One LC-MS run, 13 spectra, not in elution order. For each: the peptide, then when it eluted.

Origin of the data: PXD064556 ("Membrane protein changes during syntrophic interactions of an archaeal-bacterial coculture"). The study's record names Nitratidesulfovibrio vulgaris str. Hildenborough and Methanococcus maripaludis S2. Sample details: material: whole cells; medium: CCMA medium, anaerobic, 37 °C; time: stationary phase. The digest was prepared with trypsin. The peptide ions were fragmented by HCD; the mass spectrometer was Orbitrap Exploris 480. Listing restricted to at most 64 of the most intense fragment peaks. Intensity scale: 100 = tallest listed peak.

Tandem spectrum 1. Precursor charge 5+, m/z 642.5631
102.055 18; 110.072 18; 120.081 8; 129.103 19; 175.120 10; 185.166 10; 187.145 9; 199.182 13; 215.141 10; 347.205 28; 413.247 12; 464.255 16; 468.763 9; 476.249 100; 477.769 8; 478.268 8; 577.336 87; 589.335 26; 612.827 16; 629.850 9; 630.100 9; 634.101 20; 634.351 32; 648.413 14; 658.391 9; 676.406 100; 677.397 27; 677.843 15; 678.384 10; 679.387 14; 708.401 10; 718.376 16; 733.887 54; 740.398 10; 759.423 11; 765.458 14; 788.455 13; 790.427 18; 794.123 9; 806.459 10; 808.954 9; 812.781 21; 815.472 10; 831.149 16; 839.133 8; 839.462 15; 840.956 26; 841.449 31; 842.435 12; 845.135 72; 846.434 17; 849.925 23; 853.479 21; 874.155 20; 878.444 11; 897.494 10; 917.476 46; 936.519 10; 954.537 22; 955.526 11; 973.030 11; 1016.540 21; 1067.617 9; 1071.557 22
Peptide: KATYLVPGGGTKELLTILEAHVAQEIETAR, near certain, 99%
Labelled peaks: [(102.055, "E immonium"), (110.072, "H immonium"), (175.120, "y1"), (187.145, "int(LT-CO)"), (215.141, "int(LT)"), (347.205, "y3"), (464.255, "b4"), (476.249, "y4"), (577.336, "b5"), (589.335, "y5"), (612.827, "y11 2+"), (648.413, "a6"), (658.391, "b6-H2O"), (676.406, "b6"), (708.401, "b14 2+"), (718.376, "y6"), (733.887, "y13 2+"), (788.455, "b23 3+"), (790.427, "y14 2+"), (806.459, "b16-H2O 2+"), (812.781, "y23 3+"), (815.472, "b16 2+"), (831.149, "b24 3+"), (840.956, "y15 2+"), (845.135, "y24 3+"), (846.434, "y7"), (874.155, "b25 3+"), (897.494, "y16 2+"), (917.476, "y8"), (1016.540, "y9")]
RT: 46.6 min

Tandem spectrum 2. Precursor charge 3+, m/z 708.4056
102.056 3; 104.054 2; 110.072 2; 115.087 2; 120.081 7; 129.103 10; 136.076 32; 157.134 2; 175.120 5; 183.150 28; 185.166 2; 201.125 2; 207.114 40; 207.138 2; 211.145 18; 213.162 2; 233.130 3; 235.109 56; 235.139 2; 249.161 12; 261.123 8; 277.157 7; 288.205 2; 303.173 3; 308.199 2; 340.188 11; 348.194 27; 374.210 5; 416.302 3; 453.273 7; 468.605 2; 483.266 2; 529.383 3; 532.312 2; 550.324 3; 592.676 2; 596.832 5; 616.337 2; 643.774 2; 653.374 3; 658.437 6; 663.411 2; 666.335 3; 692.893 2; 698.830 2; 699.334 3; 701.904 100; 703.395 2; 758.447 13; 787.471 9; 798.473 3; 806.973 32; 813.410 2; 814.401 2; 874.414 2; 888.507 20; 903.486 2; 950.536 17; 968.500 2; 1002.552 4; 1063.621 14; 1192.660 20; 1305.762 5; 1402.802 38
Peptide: AYLYPLPIELYEELKIR, near certain, 99%
Labelled peaks: [(102.056, "E immonium"), (136.076, "Y immonium"), (175.120, "y1"), (183.150, "int(PL-CO)"), (207.114, "a2"), (211.145, "int(PL)"), (233.130, "int(YP-CO)"), (235.109, "b2"), (249.161, "int(YL-CO)"), (261.123, "int(YP)"), (277.157, "int(YL)"), (288.205, "y2"), (308.199, "int(PLP)"), (340.188, "int(PIE)"), (348.194, "b3"), (374.210, "int(LYP)"), (416.302, "y3"), (453.273, "int(LPIE)"), (529.383, "y4"), (532.312, "y8 2+"), (550.324, "int(PLPIE)"), (592.676, "y14 3+"), (596.832, "y9 2+"), (616.337, "int(PIELY)"), (653.374, "y10 2+"), (663.411, "int(PLPIEL)"), (692.893, "y11-H2O 2+"), (701.904, "y11 2+"), (758.447, "y12 2+"), (787.471, "y6"), (806.973, "y13 2+"), (888.507, "y14 2+"), (950.536, "y7"), (1063.621, "y8"), (1192.660, "y9"), (1402.802, "y11")]
RT: 48.8 min

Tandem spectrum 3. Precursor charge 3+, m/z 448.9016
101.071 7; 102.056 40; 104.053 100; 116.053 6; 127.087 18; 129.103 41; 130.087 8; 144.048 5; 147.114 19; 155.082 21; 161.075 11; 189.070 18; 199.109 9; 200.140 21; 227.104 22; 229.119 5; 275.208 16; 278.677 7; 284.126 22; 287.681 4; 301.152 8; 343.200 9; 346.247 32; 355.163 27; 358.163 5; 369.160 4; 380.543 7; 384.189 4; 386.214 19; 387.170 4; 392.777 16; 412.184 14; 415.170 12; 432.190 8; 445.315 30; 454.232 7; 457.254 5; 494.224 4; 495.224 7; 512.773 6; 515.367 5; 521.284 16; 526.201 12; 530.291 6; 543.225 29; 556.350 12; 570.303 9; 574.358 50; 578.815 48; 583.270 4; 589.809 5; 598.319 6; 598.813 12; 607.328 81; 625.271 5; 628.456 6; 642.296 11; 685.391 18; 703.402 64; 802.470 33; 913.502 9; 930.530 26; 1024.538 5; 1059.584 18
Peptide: MGPEQVEEVAKK, near certain, 99%
Labelled peaks: [(101.071, "Q immonium"), (102.056, "E immonium"), (104.053, "M immonium"), (127.087, "int(GP-CO)"), (129.103, "y1-H2O"), (130.087, "y1-NH3"), (147.114, "y1"), (155.082, "int(GP)"), (161.075, "a2"), (189.070, "b2"), (199.109, "int(PE-CO)"), (200.140, "int(AK)"), (227.104, "int(PE)"), (229.119, "int(VE)"), (275.208, "y2"), (278.677, "y5-H2O 2+"), (284.126, "int(GPE)"), (287.681, "y5 2+"), (343.200, "y6-H2O 2+"), (346.247, "y3"), (355.163, "int(PEQ)"), (358.163, "int(VEE)"), (386.214, "y10 3+"), (387.170, "a4"), (412.184, "int(GPEQ)"), (415.170, "b4"), (445.315, "y4"), (454.232, "int(PEQV)"), (457.254, "y8-NH3 2+"), (521.284, "y9-H2O 2+"), (526.201, "b5-NH3"), (530.291, "y9 2+"), (543.225, "b5"), (556.350, "y5-H2O"), (570.303, "y10-NH3 2+"), (574.358, "y5"), (578.815, "y10 2+"), (598.319, "y11-H2O 2+"), (598.813, "y11-NH3 2+"), (607.328, "y11 2+"), (625.271, "b6-NH3"), (642.296, "b6"), (685.391, "y6-H2O"), (703.402, "y6"), (802.470, "y7"), (913.502, "y8-NH3"), (930.530, "y8"), (1059.584, "y9")]
RT: 15.9 min

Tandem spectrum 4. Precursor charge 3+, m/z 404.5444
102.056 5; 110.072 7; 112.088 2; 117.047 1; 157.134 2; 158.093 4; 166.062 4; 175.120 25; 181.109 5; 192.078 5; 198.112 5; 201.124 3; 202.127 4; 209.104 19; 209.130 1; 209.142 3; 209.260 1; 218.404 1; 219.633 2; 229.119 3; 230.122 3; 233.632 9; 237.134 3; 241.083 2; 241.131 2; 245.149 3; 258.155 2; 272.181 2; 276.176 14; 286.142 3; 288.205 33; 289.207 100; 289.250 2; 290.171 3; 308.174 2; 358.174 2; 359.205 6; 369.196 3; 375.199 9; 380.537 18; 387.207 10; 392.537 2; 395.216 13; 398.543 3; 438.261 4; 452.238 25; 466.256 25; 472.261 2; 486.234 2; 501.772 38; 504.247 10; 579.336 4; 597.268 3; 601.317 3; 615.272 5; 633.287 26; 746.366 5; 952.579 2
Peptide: TRHAIEEAER, near certain, 99%
Labelled peaks: [(102.056, "E immonium"), (110.072, "H immonium"), (112.088, "R-NH3 immonium"), (158.093, "y1-NH3"), (175.120, "y1"), (198.112, "b3 2+"), (233.632, "b4 2+"), (241.131, "b2-NH3"), (258.155, "b2"), (290.171, "b5 2+"), (358.174, "y3-NH3"), (375.199, "y3"), (395.216, "b3"), (398.543, "precursor-H2O 3+"), (438.261, "a4"), (466.256, "b4"), (486.234, "y4-H2O"), (504.247, "y4"), (579.336, "b5"), (615.272, "y5-H2O"), (633.287, "y5"), (746.366, "y6")]
RT: 7.2 min

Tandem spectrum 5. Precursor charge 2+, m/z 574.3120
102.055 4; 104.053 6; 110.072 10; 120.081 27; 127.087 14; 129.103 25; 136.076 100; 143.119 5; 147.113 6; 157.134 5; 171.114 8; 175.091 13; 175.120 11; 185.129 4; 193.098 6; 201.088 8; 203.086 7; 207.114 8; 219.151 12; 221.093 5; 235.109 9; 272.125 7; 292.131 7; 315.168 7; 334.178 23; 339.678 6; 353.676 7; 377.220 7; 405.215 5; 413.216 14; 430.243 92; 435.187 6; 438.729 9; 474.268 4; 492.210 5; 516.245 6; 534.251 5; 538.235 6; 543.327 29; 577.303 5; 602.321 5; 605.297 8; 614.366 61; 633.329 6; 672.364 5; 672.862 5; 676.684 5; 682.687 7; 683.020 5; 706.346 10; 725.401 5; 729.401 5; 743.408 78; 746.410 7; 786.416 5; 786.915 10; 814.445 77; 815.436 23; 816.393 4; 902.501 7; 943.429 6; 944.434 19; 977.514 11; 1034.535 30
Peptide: LGYAEAIPGTR, near certain, 99%
Labelled peaks: [(102.055, "E immonium"), (136.076, "Y immonium"), (143.119, "a2"), (157.134, "int(AI-CO)"), (171.114, "b2"), (175.120, "y1"), (185.129, "int(AI)"), (193.098, "int(GY-CO)"), (201.088, "int(AE)"), (207.114, "int(YA-CO)"), (221.093, "int(GY)"), (235.109, "int(YA)"), (272.125, "int(AEA)"), (292.131, "int(GYA)"), (334.178, "b3"), (377.220, "a4"), (405.215, "b4"), (413.216, "y4-NH3"), (430.243, "y4"), (435.187, "int(YAEA)"), (516.245, "b5-H2O"), (543.327, "y5"), (577.303, "a6"), (605.297, "b6"), (614.366, "y6"), (725.401, "y7-H2O"), (743.408, "y7"), (814.445, "y8"), (815.436, "b8"), (977.514, "y9"), (1034.535, "y10")]
RT: 22.9 min

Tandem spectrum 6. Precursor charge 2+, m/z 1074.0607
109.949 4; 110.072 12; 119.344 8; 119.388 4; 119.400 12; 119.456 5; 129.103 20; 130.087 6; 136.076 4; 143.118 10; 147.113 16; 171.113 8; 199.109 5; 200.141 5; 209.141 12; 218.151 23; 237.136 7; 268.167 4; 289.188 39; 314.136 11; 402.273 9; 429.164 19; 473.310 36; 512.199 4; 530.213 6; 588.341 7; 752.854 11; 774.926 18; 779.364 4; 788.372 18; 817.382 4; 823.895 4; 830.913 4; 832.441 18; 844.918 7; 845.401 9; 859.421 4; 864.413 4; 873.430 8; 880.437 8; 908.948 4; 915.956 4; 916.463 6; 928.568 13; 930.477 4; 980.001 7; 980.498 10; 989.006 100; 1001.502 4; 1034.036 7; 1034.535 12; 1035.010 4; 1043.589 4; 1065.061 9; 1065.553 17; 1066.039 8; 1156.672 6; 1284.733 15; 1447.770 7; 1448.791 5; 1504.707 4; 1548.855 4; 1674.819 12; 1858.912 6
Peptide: GLPTDDTYGALDRLADAIAAK, near certain, 99%
Labelled peaks: [(129.103, "y1-H2O"), (130.087, "y1-NH3"), (136.076, "Y immonium"), (143.118, "a2"), (147.113, "y1"), (171.113, "b2"), (199.109, "int(PT)"), (200.141, "y2-H2O"), (218.151, "y2"), (268.167, "b3"), (289.188, "y3"), (314.136, "int(PTD)"), (402.273, "y4"), (429.164, "int(PTDD)"), (473.310, "y5"), (530.213, "int(PTDDT)"), (588.341, "y6"), (774.926, "y15 2+"), (832.441, "y16 2+"), (864.413, "b17-H2O 2+"), (873.430, "b17 2+"), (928.568, "y9"), (980.001, "y19-H2O 2+"), (980.498, "y19-NH3 2+"), (989.006, "y19 2+"), (1043.589, "y10"), (1065.061, "precursor-H2O 2+"), (1065.553, "precursor-NH3 2+"), (1156.672, "y11"), (1284.733, "y13"), (1548.855, "y15"), (1674.819, "b16"), (1858.912, "b18")]
RT: 42.0 min

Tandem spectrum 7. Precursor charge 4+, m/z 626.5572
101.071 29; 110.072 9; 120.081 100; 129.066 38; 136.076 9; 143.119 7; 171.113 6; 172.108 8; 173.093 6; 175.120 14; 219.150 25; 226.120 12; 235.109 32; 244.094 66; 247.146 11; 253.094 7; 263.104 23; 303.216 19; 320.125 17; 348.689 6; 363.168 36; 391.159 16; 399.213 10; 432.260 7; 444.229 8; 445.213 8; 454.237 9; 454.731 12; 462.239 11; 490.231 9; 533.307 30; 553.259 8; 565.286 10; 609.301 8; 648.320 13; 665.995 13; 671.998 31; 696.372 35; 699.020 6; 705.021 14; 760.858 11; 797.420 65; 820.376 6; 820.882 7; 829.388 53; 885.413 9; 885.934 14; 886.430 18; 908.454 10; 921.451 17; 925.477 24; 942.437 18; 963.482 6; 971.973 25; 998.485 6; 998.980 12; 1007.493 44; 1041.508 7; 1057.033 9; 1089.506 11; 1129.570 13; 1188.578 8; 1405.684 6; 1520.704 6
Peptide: AGDFVATAIHDFEGFQTYTEKR, near certain, 99%
Labelled peaks: [(101.071, "a2"), (110.072, "H immonium"), (120.081, "F immonium"), (129.066, "b2"), (136.076, "Y immonium"), (143.119, "int(VA-CO)"), (171.113, "int(VA)"), (173.093, "int(AT)"), (175.120, "y1"), (219.150, "int(FV-CO)"), (235.109, "int(DF-CO)"), (244.094, "b3"), (247.146, "int(FV)"), (253.094, "int(HD)"), (263.104, "int(DF)"), (303.216, "y2"), (320.125, "int(GDF)"), (348.689, "y5 2+"), (363.168, "a4"), (391.159, "b4"), (399.213, "y6 2+"), (432.260, "y3"), (454.237, "y7-H2O 2+"), (454.731, "y7-NH3 2+"), (462.239, "a5"), (490.231, "b5"), (533.307, "y4"), (553.259, "y13 3+"), (565.286, "y9 2+"), (648.320, "y16 3+"), (671.998, "y17 3+"), (696.372, "y5"), (705.021, "y18 3+"), (760.858, "y12 2+"), (797.420, "y6"), (820.376, "y13-H2O 2+"), (820.882, "y13-NH3 2+"), (829.388, "y13 2+"), (885.934, "y14 2+"), (886.430, "y14 2+ isotope"), (908.454, "y7-NH3"), (921.451, "y15 2+"), (925.477, "y7"), (971.973, "y16 2+"), (998.485, "y17-H2O 2+"), (998.980, "y17-NH3 2+"), (1007.493, "y17 2+"), (1057.033, "y18 2+"), (1129.570, "y9"), (1405.684, "y11"), (1520.704, "y12")]
RT: 44.3 min

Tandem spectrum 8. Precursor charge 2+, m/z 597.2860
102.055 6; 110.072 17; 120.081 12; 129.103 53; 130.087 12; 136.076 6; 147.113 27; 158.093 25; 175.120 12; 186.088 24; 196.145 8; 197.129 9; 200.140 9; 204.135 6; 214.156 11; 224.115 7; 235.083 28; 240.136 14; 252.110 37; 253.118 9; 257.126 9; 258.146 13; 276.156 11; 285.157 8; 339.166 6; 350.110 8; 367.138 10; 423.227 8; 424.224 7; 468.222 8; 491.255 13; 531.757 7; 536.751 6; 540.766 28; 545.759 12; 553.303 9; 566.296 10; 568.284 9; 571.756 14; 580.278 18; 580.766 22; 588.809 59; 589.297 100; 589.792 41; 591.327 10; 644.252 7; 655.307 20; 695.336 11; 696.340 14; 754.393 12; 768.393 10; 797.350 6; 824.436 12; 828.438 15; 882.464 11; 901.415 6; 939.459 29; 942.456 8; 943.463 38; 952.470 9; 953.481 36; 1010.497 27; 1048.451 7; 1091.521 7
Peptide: NHDFEKFEK, near certain, 99%
Labelled peaks: [(102.055, "E immonium"), (110.072, "H immonium"), (120.081, "F immonium"), (129.103, "y1-H2O"), (130.087, "y1-NH3"), (147.113, "y1"), (224.115, "a2"), (235.083, "b2-NH3"), (252.110, "b2"), (258.146, "y2-H2O"), (276.156, "y2"), (350.110, "b3-NH3"), (367.138, "b3"), (423.227, "y3"), (942.456, "y7")]
RT: 11.7 min

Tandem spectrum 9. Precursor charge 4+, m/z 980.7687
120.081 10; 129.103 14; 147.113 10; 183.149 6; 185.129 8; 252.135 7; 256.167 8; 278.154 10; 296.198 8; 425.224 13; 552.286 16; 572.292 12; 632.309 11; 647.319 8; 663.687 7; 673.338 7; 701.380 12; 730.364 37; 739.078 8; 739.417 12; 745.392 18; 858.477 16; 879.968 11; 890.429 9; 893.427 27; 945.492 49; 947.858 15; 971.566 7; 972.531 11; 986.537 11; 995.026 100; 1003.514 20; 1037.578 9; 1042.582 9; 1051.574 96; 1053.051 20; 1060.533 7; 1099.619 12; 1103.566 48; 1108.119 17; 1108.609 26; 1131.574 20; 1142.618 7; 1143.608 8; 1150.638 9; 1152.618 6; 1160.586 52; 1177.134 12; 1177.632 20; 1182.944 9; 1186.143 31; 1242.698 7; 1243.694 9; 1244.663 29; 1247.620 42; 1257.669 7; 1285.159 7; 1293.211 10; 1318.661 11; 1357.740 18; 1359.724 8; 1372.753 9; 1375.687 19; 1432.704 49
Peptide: LAAFEDKDIGAILKDTGMVLLSSVGGASGPLYGTFFMK, near certain, 99%
Labelled peaks: [(120.081, "F immonium"), (129.103, "y1-H2O"), (147.113, "y1"), (185.129, "b2"), (256.167, "b3"), (278.154, "y2"), (425.224, "y3"), (552.286, "y9 2+"), (572.292, "y4"), (663.687, "b19 3+"), (673.338, "y5"), (701.380, "b20 3+"), (730.364, "y6"), (739.078, "b21 3+"), (739.417, "b21 3+ isotope"), (879.968, "b17 2+"), (890.429, "b8"), (893.427, "y7"), (945.492, "b18 2+"), (995.026, "b19 2+"), (1003.514, "b9"), (1051.574, "b20 2+"), (1060.533, "b10"), (1103.566, "y9"), (1108.119, "b21 2+"), (1131.574, "b11"), (1142.618, "b22-H2O 2+"), (1160.586, "y10"), (1186.143, "b23-H2O 2+"), (1244.663, "b12"), (1247.620, "y11"), (1318.661, "y12"), (1357.740, "b13"), (1375.687, "y13"), (1432.704, "y14")]
RT: 56.1 min

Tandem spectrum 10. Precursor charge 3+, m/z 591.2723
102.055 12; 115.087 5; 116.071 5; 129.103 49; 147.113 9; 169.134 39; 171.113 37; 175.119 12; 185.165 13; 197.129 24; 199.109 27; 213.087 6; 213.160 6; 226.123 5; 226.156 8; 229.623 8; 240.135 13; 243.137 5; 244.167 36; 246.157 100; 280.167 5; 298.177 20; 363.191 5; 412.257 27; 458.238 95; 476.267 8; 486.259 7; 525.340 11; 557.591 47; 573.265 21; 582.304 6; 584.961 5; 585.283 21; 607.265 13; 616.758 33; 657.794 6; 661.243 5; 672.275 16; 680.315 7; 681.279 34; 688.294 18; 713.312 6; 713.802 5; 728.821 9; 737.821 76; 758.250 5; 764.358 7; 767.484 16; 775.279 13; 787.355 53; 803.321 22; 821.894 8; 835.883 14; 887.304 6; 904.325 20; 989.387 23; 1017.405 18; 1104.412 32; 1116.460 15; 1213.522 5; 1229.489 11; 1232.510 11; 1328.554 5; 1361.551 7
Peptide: TPVIEKDGEDDDPDAR, near certain, 99%
Labelled peaks: [(102.055, "E immonium"), (169.134, "int(PV-CO)"), (171.113, "a2"), (175.119, "y1"), (185.165, "int(VI-CO)"), (197.129, "int(PV)"), (199.109, "b2"), (213.087, "int(DP)"), (213.160, "int(VI)"), (229.623, "y4 2+"), (243.137, "int(IE)"), (246.157, "y2"), (280.167, "b3-H2O"), (298.177, "b3"), (458.238, "y4"), (486.259, "int(IEKD)"), (557.591, "y15 3+"), (573.265, "y5"), (616.758, "y11 2+"), (657.794, "b12 2+"), (672.275, "y12-H2O 2+"), (681.279, "y12 2+"), (688.294, "y6"), (728.821, "y13-H2O 2+"), (737.821, "y13 2+"), (787.355, "y14 2+"), (803.321, "y7"), (835.883, "y15 2+"), (989.387, "y9"), (1104.412, "y10"), (1232.510, "y11"), (1361.551, "y12")]
RT: 11.9 min

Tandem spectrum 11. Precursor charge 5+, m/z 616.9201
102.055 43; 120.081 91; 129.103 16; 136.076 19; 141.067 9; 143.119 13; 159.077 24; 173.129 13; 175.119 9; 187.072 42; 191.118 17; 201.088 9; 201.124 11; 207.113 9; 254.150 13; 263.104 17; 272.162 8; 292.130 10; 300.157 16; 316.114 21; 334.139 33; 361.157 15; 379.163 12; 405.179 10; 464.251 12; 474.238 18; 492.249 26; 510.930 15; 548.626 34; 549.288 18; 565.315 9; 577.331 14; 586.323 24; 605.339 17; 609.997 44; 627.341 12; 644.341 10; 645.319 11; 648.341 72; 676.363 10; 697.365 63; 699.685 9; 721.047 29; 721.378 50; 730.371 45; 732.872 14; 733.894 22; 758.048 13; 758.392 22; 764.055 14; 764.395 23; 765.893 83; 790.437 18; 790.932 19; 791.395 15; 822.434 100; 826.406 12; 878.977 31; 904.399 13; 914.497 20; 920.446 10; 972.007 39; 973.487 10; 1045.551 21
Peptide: LSAYGIGEEAFDAIIAGLKEKGHTAM[Oxidation]SER, near certain, 99%
Labelled peaks: [(102.055, "E immonium"), (120.081, "F immonium"), (136.076, "Y immonium"), (141.067, "int(SA-H2O)"), (159.077, "int(SA)"), (173.129, "a2"), (175.119, "y1"), (187.072, "int(GE)"), (201.088, "int(EA)"), (201.124, "b2"), (254.150, "b3-H2O"), (263.104, "int(FD)"), (272.162, "b3"), (292.130, "int(AYG)"), (300.157, "int(IGE)"), (316.114, "int(GEE)"), (334.139, "int(AFD)"), (379.163, "int(SAYG)"), (405.179, "int(AFDA)"), (464.251, "a5"), (474.238, "b5-H2O"), (492.249, "b5"), (510.930, "y14 3+"), (548.626, "y15 3+"), (586.323, "y16 3+"), (605.339, "b6"), (609.997, "y17 3+"), (644.341, "b7-H2O"), (645.319, "y11 2+"), (648.341, "y18 3+"), (697.365, "y19 3+"), (721.047, "y20 3+"), (721.378, "y13-H2O 2+"), (730.371, "y13 2+"), (733.894, "y14-CH4SO 2+"), (764.055, "y21 3+"), (764.395, "y21 3+ isotope"), (765.893, "y14 2+"), (790.437, "y15-CH4SO 2+"), (790.932, "y15-CH4SO 2+ isotope"), (791.395, "b8"), (822.434, "y15 2+"), (878.977, "y16 2+"), (904.399, "y8"), (914.497, "y17 2+"), (920.446, "b9"), (972.007, "y18 2+"), (1045.551, "y19 2+")]
RT: 46.2 min

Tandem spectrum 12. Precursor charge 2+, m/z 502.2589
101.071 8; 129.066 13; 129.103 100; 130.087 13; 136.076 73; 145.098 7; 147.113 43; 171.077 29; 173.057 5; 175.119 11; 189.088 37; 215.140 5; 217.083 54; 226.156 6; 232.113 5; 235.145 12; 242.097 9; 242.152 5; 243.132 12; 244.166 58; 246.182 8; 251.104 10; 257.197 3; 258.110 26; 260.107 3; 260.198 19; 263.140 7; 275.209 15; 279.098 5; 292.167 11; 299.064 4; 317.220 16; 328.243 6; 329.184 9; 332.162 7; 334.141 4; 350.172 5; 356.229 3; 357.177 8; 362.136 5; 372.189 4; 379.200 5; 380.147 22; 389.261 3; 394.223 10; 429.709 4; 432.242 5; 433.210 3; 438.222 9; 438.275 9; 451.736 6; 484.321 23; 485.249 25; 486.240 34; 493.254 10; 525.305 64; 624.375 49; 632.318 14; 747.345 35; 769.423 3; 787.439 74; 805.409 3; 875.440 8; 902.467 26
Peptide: TDYVSYKK, near certain, 99%
Labelled peaks: [(129.103, "y1-H2O"), (130.087, "y1-NH3"), (136.076, "Y immonium"), (147.113, "y1"), (189.088, "a2"), (217.083, "b2"), (235.145, "int(YV-CO)"), (251.104, "int(SY)"), (257.197, "y2-H2O"), (263.140, "int(YV)"), (275.209, "y2"), (279.098, "int(DY)"), (292.167, "int(YK)"), (332.162, "int(YVS-H2O)"), (350.172, "int(YVS)"), (362.136, "b3-H2O"), (379.200, "int(SYK)"), (380.147, "b3"), (394.223, "y6 2+"), (438.275, "y3"), (451.736, "y7 2+"), (493.254, "precursor-H2O 2+"), (525.305, "y4"), (624.375, "y5"), (769.423, "y6-H2O"), (787.439, "y6"), (902.467, "y7")]
RT: 10.3 min

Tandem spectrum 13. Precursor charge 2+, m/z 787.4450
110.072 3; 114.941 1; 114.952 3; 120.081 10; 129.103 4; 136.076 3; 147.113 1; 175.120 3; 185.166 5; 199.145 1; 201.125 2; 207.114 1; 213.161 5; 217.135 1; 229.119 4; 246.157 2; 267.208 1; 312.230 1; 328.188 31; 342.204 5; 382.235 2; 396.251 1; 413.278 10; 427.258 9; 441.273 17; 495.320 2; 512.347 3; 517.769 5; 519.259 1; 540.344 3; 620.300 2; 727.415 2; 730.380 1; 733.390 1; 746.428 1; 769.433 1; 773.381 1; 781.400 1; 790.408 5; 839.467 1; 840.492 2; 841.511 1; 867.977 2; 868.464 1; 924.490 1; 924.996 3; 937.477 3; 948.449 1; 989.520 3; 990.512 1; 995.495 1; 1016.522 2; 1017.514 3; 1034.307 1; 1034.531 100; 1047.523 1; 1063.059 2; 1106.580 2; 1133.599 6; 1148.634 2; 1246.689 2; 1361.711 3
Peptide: VLDLVPFGLTSGEAR, very likely, 90%
Labelled peaks: [(120.081, "F immonium"), (175.120, "y1"), (185.166, "a2"), (201.125, "int(LD-CO)"), (213.161, "b2"), (229.119, "int(LD)"), (246.157, "y2"), (328.188, "b3"), (342.204, "int(LDL)"), (413.278, "a4"), (441.273, "b4"), (512.347, "a5"), (517.769, "y10 2+"), (519.259, "y5"), (540.344, "b5"), (620.300, "y6"), (733.390, "y7"), (773.381, "y8-NH3"), (790.408, "y8"), (937.477, "y9"), (1016.522, "y10-H2O"), (1034.531, "y10"), (1133.599, "y11"), (1246.689, "y12"), (1361.711, "y13")]
RT: 40.2 min